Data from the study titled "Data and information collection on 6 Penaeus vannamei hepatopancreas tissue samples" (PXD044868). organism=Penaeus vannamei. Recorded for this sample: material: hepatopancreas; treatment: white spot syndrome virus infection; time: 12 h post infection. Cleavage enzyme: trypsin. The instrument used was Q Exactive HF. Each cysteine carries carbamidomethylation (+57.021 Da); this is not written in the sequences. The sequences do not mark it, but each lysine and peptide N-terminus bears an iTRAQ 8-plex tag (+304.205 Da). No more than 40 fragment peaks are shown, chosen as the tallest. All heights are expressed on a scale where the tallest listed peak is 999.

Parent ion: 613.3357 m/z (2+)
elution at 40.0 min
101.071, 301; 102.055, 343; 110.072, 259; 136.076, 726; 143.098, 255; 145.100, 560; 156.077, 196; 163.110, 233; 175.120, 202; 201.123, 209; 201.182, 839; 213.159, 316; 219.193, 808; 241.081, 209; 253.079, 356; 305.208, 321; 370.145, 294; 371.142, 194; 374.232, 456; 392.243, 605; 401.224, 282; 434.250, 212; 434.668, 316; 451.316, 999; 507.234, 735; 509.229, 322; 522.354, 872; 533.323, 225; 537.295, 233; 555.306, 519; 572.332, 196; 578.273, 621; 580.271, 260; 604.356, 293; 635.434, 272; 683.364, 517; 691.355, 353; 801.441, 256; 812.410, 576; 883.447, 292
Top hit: no reliable match
Precursor neutral mass: 1224.657 Da